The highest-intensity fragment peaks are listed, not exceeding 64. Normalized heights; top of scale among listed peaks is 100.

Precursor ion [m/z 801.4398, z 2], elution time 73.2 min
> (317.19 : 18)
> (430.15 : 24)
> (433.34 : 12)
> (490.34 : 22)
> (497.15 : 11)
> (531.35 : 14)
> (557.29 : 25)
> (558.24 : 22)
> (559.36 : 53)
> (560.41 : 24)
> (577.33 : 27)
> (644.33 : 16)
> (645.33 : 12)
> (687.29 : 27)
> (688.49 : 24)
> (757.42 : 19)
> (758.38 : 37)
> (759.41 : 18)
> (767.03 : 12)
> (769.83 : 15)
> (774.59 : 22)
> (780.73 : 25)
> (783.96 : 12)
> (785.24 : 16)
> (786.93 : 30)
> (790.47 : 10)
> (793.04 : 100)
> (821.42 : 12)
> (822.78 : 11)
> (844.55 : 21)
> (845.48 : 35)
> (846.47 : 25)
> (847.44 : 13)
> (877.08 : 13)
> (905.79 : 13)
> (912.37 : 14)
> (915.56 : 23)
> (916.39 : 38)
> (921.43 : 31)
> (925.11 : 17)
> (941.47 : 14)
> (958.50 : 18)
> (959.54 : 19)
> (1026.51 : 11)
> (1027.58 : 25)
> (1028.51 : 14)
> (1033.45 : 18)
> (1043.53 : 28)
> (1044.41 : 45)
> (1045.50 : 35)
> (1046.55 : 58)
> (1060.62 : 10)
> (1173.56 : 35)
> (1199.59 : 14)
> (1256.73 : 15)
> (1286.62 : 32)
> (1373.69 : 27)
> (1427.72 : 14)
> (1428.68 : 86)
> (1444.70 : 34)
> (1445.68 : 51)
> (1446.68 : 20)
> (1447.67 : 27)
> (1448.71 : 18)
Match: [+229.1629]-SLEQASLSPLGDR - very strong
Elemental formula: C65[13C]4H117N18[15N]O24
Theoretical neutral mass: 1600.8623 Da
Precursor error: +1.7 ppm
Share of listed intensity explained: 29%
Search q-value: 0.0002
Precursor neutral mass: 1600.865 Da
Order taken from the database: P9-D12
Labelled peaks: [(559.36, "b3"), (758.38, "b5"), (845.48, "b6"), (1043.53, "y10"), (687.29, "b4"), (557.29, "y5"), (1027.58, "b8-H2O"), (560.41, "b3 isotope"), (430.15, "b2"), (915.56, "y9"), (844.55, "y8"), (757.42, "y7"), (317.19, "b1"), (958.50, "b7"), (759.41, "b5 isotope"), (644.33, "y6"), (941.47, "b7-NH3"), (1427.72, "b12"), (531.35, "a3"), (1026.51, "y10-NH3")]

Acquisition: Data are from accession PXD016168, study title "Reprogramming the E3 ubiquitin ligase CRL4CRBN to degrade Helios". Derived from Homo sapiens. Sample details: run type: fraction series; strain: Jurkat; material: cells; health: T-cell acute lymphoblastic leukemia cell line; time: 4 hours; tmt channels: vehicle (DMSO) x3, ALV1 1 µM, ALV2 1 µM; fraction: 4. Digest: trypsin. Instrument used: Orbitrap Fusion Lumos. Fragmentation used: CID. MS2 resolution: low (0.5 m/z tolerance).